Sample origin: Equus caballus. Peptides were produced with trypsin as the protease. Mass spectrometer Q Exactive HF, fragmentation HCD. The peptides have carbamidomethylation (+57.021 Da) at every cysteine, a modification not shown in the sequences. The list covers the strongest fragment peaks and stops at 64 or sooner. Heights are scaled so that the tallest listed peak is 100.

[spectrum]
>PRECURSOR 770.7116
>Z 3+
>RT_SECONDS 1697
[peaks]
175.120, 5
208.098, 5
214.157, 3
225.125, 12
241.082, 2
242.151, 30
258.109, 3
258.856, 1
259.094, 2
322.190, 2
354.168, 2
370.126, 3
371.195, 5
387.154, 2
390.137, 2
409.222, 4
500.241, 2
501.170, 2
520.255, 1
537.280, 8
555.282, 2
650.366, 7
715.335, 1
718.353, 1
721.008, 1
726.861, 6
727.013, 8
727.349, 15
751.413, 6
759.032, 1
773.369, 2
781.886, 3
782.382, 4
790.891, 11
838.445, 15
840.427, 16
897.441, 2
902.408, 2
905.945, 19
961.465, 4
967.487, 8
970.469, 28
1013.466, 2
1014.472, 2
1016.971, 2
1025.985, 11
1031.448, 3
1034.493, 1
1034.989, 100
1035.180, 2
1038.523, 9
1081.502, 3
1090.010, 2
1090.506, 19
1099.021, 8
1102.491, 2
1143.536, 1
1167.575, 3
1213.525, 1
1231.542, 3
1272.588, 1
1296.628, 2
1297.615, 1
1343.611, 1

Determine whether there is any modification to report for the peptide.
No, none.

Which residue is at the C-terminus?
That is arginine (R).

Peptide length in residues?
A total of 19 residues.

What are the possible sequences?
{"LQEEMVQREEAESTLQSFR": 0.99}

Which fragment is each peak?
175.120 -> y1, 322.190 -> y2, 409.222 -> y3, 537.280 -> y4, 650.366 -> y5, 751.413 -> y6, 838.445 -> y7, 967.487 -> y8, 1038.523 -> y9, 1167.575 -> y10, 726.861 -> y12++, 790.891 -> y13++, 840.427 -> y14++, 905.945 -> y15++, 970.469 -> y16++, 1034.989 -> y17++, 1099.021 -> y18++, 242.151 -> b2, 371.195 -> b3, 500.241 -> b4, 1272.588 -> b10, 520.255 -> y4-NH3, 718.353 -> y12-NH3++, 781.886 -> y13-H2O++, 782.382 -> y13-NH3++, 897.441 -> y15-NH3++, 961.465 -> y16-H2O++, 1025.985 -> y17-H2O++, 1090.010 -> y18-H2O++, 1090.506 -> y18-NH3++, 225.125 -> b2-NH3, 354.168 -> b3-NH3, 214.157 -> a2, 241.082 -> internal EE-H2O, 258.109 -> internal QE, 259.094 -> internal EE, 387.154 -> internal QEE, 390.137 -> internal EEM

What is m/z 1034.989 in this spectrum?
The ion observed at m/z 1034.989 is y17++. It represents the last 17 residues (EEMVQREEAESTLQSFR), charge 2+.

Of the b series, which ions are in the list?
b2, b3, b4 and b10.

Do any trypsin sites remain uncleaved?
1: after R8.

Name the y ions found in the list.
y1, y2, y3, y4, y5, y6, y7, y8, y9, y10, y12, y13, y14, y15, y16, y17 and y18.